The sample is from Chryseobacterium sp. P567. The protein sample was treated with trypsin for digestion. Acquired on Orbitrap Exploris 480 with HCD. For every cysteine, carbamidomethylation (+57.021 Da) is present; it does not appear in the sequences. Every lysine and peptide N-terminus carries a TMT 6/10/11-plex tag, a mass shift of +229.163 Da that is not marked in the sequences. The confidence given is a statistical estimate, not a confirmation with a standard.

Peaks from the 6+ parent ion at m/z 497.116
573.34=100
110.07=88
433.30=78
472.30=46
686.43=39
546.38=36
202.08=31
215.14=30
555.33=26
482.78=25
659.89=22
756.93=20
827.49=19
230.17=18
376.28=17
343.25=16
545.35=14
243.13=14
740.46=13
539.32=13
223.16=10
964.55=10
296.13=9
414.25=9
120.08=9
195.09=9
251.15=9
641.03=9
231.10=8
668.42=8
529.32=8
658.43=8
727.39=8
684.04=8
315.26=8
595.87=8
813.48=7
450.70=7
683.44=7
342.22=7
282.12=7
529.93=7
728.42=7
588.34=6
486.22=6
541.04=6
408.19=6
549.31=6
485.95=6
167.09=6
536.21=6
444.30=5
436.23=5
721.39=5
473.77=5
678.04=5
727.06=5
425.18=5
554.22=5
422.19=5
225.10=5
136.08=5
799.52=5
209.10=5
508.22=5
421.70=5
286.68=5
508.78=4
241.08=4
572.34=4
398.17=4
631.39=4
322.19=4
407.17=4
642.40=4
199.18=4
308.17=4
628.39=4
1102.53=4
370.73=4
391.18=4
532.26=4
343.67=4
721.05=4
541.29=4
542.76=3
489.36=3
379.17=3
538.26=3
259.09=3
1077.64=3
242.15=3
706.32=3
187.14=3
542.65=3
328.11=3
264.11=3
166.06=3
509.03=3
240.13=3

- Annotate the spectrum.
  376.28 is y1 +K | 433.30 is y2 +G | 546.38 is y3 +I | 683.44 is y4 +H | 342.22 is y4++ | 740.46 is y5 +G | 370.73 is y5++ | 827.49 is y6 +S | 414.25 is y6++ | 964.55 is y7 +H | 482.78 is y7++ | 322.19 is y7+++ | 1077.64 is y8 +I | 539.32 is y8++ | 595.87 is y9++ +I | 631.39 is y10++ +A | 659.89 is y11++ +G | 728.42 is y12++ +H | 485.95 is y12+++ | 756.93 is y13++ +G | 813.48 is y14++ +I | 542.65 is y14+++ | 588.34 is y15+++ +H | 641.03 is y17+++ +SA | 684.04 is y18+++ +E | 727.06 is y19+++ +E | 343.25 is b1 +I | 472.30 is b2 +E | 573.34 is b3 +T | 686.43 is b4 +I | 473.77 is y7-H2O++ | 555.33 is b3-H2O | 668.42 is b4-H2O | 315.26 is a1 | 444.30 is a2 | 545.35 is a3 | 658.43 is a4 | 167.09 is GH-CO internal | 187.14 is TI-CO internal | 195.09 is GH internal | 209.10 is AH internal | 215.14 is TI internal | 223.16 is HI-CO internal | 225.10 is HS internal | 231.10 is ET internal | 241.08 is EE-H2O internal | 242.15 is GAI internal | 243.13 is LE internal | 251.15 is HI internal | 259.09 is EE internal | 264.11 is HSG-H2O internal | 282.12 is HSG internal | 296.13 is SAH internal | 308.17 is HIG internal | 425.18 is ESAH internal | 110.07 is Imm-H | 230.17 is cleaved tag | 727.39 is y19+++ isotope

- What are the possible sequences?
  #1 IETILEESAHIGHGAIIHSGHIGK	99%

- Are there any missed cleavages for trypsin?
  None.

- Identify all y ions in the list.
  y1, y2, y3, y4, y5, y6, y7, y8, y9, y10, y11, y12, y13, y14, y15, y17, y18 and y19.